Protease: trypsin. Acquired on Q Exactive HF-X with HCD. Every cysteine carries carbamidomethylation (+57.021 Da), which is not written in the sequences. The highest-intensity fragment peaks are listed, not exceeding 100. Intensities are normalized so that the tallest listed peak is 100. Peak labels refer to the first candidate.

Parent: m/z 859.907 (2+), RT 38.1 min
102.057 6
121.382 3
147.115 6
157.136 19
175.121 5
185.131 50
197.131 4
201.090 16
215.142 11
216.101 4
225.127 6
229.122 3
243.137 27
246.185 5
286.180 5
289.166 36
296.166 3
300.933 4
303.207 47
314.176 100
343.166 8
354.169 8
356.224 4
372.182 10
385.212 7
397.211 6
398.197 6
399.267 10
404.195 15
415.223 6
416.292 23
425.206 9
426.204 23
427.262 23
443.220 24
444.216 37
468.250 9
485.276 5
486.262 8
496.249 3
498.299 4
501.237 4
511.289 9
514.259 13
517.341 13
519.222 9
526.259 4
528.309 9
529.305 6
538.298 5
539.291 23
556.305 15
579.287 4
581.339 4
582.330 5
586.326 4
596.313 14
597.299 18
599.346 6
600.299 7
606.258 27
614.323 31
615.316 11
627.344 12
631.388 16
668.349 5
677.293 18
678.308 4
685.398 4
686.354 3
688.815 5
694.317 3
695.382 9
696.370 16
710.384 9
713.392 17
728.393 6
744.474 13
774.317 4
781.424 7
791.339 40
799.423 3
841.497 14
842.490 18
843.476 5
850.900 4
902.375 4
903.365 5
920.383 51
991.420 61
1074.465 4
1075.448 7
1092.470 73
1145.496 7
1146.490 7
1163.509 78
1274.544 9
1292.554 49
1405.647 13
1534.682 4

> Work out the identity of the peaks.
175.121 is y1 +R; 289.166 is y2 +N; 404.195 is y3 +D; 519.222 is y4 +D; 606.258 is y5 +S; 677.293 is y6 +A; 791.339 is y7 +N; 920.383 is y8 +E; 991.420 is y9 +A; 1092.470 is y10 +T; 1163.509 is y11 +A; 1292.554 is y12 +E; 1405.647 is y13 +L; 1534.682 is y14 +E; 185.131 is b2 +LA; 314.176 is b3 +E; 427.262 is b4 +L; 556.305 is b5 +E; 627.344 is b6 +A; 728.393 is b7 +T; 774.317 is y7-NH3; 902.375 is y8-H2O; 903.365 is y8-NH3; 1074.465 is y10-H2O; 1075.448 is y10-NH3; 1145.496 is y11-H2O; 1146.490 is y11-NH3; 1274.544 is y12-H2O; 694.317 is y13-H2O++; 296.166 is b3-H2O; 538.298 is b5-H2O; 710.384 is b7-H2O; 781.424 is b8-H2O; 157.136 is a2; 286.180 is a3; 399.267 is a4; 528.309 is a5; 599.346 is a6; 850.900 is precursor-H2O++; 201.090 is internal AE; 215.142 is internal EL-CO; 225.127 is internal EL-H2O; 243.137 is internal EL; 354.169 is internal ELE-H2O; 372.182 is internal ELE; 415.223 is internal LEAT; 443.220 is internal AELE; 102.057 is imm E

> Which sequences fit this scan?
LAELEATAENASDDNR
Chance of being right: 99%
Other contenders: none close

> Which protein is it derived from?
Chaperone protein ClpB (clpB, A0A1D2LWE4, Brochothrix thermosphacta), residues 512 to 527.

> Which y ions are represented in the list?
y1, y2, y3, y4, y5, y6, y7, y8, y9, y10, y11, y12, y13 and y14.

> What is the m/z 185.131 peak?
m/z 185.131, ion b2, the first 2 residues (LA), charge 1+.

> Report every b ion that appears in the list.
b2, b3, b4, b5, b6 and b7.